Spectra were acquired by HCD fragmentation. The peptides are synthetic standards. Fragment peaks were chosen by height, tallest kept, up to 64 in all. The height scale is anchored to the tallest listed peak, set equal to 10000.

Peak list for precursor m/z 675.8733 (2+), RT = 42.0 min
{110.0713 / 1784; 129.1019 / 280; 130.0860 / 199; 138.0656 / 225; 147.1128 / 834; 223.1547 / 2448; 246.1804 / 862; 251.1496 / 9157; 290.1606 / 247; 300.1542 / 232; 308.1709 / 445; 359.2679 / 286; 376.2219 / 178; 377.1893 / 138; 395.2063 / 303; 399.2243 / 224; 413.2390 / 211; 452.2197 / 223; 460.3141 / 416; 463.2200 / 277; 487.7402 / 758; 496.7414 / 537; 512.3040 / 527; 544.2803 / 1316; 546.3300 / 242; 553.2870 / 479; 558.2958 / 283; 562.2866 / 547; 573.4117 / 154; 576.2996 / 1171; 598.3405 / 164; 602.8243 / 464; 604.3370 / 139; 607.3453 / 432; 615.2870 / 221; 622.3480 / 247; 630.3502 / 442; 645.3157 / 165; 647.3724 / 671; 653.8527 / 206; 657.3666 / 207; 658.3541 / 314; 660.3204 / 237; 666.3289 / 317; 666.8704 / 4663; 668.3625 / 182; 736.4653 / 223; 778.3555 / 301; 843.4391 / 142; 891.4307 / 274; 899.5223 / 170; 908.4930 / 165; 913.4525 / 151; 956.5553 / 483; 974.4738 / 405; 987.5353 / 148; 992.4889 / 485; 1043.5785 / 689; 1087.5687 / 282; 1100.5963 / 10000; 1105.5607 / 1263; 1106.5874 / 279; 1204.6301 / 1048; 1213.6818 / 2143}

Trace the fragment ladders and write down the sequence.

A neutral mass of 1349.732 Da follows from the precursor at m/z 675.8733 with charge 2+.

y ladder, starting at 19.018 for water plus a proton, read from the C-terminus:
y1 147.1128: +128.0950 = K
y2 246.1804: +99.0676 = V
y3 359.2679: +113.0875 = L/I
y4 460.3141: +101.0462 = T
y6 736.4653: +276.1512 = a gap that fits L/I + Y (order open)
y7 899.5223: +163.0570 = Y
y8 956.5553: +57.0330 = G
y9 1043.5785: +87.0232 = S
y10 1100.5963: +57.0178 = G
y11 1213.6818: +113.0855 = L/I
Last y ion to MH+: 137.06 = H

From the N-terminus, the b series, with one proton (1.007) as its origin:
b2 251.1496: +250.1423 = a gap that fits H + L/I (order open)
b3 308.1709: +57.0213 = G
b4 395.2063: +87.0354 = S
b5 452.2197: +57.0134 = G
b6 615.2870: +163.0673 = Y
b7 778.3555: +163.0685 = Y
b8 891.4307: +113.0752 = L/I
b9 992.4889: +101.0582 = T
b10 1105.5607: +113.0718 = L/I
b11 1204.6301: +99.0694 = V
Delta mass, final b ion to full peptide (MH+ minus water): 128.10 = K

The peptide assignment is HLGSGYYLTLVK, for which the calculated mass is 1349.734 Da. The steps do not tell L from I, so the letters chosen there are not shown by the ladders.

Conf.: 0.99
Identified fragments: 110.0713 -> Imm-H | 129.1019 -> y1-H2O | 130.0860 -> y1-NH3 | 147.1128 -> y1 | 223.1547 -> a2 | 246.1804 -> y2 | 251.1496 -> b2 | 290.1606 -> b3-H2O | 308.1709 -> b3 | 359.2679 -> y3 | 377.1893 -> b4-H2O | 395.2063 -> b4 | 452.2197 -> b5 | 460.3141 -> y4 | 487.7402 -> b9-H2O^2 | 496.7414 -> b9^2 | 544.2803 -> b10-H2O^2 | 553.2870 -> b10^2 | 598.3405 -> y11-H2O^2 | 602.8243 -> b11^2 | 607.3453 -> y11^2 | 615.2870 -> b6 | 666.8704 -> prec-H2O^2 | 736.4653 -> y6 | 778.3555 -> b7 | 891.4307 -> b8 | 899.5223 -> y7 | 956.5553 -> y8 | 974.4738 -> b9-H2O | 992.4889 -> b9 | 1043.5785 -> y9 | 1087.5687 -> b10-H2O | 1100.5963 -> y10 | 1105.5607 -> b10 | 1204.6301 -> b11 | 1213.6818 -> y11